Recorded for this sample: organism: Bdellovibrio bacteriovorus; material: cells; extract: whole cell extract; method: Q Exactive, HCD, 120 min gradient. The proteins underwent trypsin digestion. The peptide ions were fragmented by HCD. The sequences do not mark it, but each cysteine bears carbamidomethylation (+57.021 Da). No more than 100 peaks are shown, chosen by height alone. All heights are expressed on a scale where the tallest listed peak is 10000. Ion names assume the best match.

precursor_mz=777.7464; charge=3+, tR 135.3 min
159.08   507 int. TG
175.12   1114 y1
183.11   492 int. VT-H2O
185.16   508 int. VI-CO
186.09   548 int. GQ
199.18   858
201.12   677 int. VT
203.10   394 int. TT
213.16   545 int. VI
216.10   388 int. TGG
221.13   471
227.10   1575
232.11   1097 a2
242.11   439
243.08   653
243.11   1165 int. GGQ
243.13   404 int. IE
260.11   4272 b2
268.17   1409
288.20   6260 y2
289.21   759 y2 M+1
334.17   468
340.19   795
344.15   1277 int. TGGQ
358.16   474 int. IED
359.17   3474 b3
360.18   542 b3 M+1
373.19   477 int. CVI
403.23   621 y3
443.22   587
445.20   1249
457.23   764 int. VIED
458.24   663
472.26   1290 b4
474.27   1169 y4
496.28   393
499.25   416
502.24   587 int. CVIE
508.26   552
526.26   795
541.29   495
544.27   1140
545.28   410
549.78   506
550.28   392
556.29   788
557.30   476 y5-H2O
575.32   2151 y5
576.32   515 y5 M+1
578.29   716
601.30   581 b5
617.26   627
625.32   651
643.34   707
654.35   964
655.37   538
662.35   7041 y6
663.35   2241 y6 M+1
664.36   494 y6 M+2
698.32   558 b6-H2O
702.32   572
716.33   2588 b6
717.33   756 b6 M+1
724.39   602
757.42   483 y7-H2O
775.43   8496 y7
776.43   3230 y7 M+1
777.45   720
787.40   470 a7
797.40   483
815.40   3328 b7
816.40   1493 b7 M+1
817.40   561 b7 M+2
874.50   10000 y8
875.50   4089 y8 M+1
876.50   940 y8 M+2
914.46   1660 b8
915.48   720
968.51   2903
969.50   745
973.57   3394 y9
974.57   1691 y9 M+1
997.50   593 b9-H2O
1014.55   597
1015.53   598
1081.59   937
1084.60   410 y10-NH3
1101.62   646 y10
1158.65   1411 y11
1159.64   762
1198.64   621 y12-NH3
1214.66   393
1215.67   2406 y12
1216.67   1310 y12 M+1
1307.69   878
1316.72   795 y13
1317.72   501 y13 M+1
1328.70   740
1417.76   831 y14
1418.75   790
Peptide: VCVIEDVVTTGGQVVLSTADLR (prob. 99%)
Elemental formula: C99H171N27O35S | Theoretical neutral mass: 2330.2152 Da | Mass error: +0.9 ppm | Matched intensity: 75% | Cleavages seen: 20 of 21 | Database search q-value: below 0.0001 | Source protein: Orotate phosphoribosyltransferase (pyrE, A0A1Z3NAU7)